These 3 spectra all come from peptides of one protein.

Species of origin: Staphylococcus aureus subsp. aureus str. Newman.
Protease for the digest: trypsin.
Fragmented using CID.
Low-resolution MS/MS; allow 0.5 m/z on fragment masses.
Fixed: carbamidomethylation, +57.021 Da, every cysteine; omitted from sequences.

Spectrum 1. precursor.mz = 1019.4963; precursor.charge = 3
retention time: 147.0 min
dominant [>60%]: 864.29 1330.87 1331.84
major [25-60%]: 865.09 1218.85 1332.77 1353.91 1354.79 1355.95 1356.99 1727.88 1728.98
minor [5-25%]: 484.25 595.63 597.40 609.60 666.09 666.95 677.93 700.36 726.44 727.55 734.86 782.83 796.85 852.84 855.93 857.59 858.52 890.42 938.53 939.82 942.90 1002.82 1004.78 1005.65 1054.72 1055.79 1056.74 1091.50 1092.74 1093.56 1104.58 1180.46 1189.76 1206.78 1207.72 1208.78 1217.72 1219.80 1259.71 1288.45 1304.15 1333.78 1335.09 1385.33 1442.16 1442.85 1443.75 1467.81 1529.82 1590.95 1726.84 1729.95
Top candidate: LQERPTTLDYIPYIFDSFMELHGDR [0.99]
Assigned peaks:
484.25 → y4
597.40 → y5
609.60 → b10^2
666.09 → b11^2
726.44 → y6
852.84 → b14^2
857.59 → y7
864.29 → y14^2
939.82 → b8
1004.78 → y8
1054.72 → b9
1091.50 → y9
1189.76 → a10 or y10-17
1206.78 → y10
1217.72 → b10
1330.87 → b11
1353.91 → y11
1354.79 → y11 M+1
1355.95 → b22^2
1442.16 → b24^2
1590.95 → b13
1726.84 → y14

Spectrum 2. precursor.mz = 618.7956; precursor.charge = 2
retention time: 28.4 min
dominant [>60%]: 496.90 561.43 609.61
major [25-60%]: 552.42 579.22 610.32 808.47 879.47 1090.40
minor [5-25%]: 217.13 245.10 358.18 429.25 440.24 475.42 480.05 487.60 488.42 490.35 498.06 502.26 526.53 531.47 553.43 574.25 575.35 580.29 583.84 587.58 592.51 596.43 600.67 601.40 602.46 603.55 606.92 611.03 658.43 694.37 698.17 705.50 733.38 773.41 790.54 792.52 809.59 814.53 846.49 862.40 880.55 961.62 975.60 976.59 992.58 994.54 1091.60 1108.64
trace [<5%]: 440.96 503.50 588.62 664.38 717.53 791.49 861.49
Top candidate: DEIANDRFEK [0.99]
Assigned peaks:
217.13 → a2
245.10 → b2
358.18 → b3
429.25 → b4
440.24 → y7^2
496.90 → y8^2
552.42 → y9-18^2
561.43 → y9^2
579.22 → y4
580.29 → y4 M+1
609.61 → precursor-18^2
658.43 → b6
694.37 → y5
790.54 → y6-18
808.47 → y6
809.59 → y6 M+1
814.53 → b7
861.49 → y7-18
862.40 → y7-17
879.47 → y7
880.55 → y7 M+1
975.60 → y8-17
992.58 → y8
1090.40 → b9
1091.60 → b9 M+1

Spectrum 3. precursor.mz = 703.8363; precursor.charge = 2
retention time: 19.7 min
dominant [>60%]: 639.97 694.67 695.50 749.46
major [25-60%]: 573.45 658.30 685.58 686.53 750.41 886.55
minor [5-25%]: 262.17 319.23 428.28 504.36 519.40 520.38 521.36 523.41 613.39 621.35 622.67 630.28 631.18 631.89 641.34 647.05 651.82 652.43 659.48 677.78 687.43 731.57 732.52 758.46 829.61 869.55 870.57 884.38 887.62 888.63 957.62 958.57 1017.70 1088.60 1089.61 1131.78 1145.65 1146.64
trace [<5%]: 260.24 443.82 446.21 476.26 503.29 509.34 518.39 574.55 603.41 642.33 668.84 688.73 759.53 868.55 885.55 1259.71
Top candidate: NFGMAHPEGYRK [0.99]
Assigned peaks:
262.17 → b2
319.23 → b3
443.82 → y7^2
503.29 → b5-18
504.36 → b5-17
521.36 → b5
523.41 → y4
573.45 → y10^2
641.34 → b6-17
642.33 → b6-17 M+1
647.05 → y11^2
652.43 → y5
658.30 → b6
659.48 → b6 M+1
694.67 → precursor-18^2
731.57 → y6-18
749.46 → y6
750.41 → y6 M+1
868.55 → y7-18
869.55 → y7-17
884.38 → b8
885.55 → b8 M+1
886.55 → y7
887.62 → y7 M+1
957.62 → y8
958.57 → y8 M+1
1088.60 → y9
1145.65 → y10
1146.64 → y10 M+1

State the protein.
Acetyl-coenzyme A carboxylase carboxyl transferase subunit alpha (accA, A6QHN4).

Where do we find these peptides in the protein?
LQERPTTLDYIPYIFDSFMELHGDR (62-86), NFGMAHPEGYRK (124-135), DEIANDRFEK (296-305).

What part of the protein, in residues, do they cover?
The covered part amounts to 47 of 314 residues (15%).